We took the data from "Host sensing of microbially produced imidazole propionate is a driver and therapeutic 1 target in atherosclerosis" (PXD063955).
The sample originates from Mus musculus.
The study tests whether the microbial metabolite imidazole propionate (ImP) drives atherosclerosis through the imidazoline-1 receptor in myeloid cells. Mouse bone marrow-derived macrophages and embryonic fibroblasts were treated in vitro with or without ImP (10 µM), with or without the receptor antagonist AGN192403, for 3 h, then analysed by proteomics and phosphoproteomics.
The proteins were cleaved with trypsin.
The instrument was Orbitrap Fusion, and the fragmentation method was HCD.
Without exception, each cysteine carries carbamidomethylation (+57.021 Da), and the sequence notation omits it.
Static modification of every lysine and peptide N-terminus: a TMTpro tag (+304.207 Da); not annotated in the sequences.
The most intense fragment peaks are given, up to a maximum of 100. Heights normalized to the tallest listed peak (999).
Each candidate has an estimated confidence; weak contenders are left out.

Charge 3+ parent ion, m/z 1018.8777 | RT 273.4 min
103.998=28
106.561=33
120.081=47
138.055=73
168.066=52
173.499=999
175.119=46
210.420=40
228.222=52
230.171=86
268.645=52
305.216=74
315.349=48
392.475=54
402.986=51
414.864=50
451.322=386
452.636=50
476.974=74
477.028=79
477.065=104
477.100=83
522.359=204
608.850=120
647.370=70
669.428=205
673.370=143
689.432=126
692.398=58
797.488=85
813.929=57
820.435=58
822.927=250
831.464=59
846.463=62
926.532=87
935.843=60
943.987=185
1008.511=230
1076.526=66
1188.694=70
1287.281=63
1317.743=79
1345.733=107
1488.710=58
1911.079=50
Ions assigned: y(1) = 451.322, y(2) = 522.359, y(3) = 669.428, y(4) = 797.488, y(5) = 926.532, b(3) = 689.432, b(8)++ = 608.850, b(9) = 1345.733, b(9)++ = 673.370, b(12)++ = 822.927, b(14)++ = 943.987, b(15)++ = 1008.511, b(12)-H2O++ = 813.929, a(9) = 1317.743, F immonium = 120.081, cleaved tag = 305.216
Candidate peptides:
1) RIDTPSLEEPSDLEELEQFAK | very strong, 99%
Modifications: only the fixed ones; Monoisotopic mass: 3053.6054 Da; Precursor mass error: +1.9 ppm; Bonds covered: 11 of 20; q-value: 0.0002; Neutral mass: 3053.611 Da; Residues the ladder does not order: R1-D3, T4-E8, P10-D12, L13-E14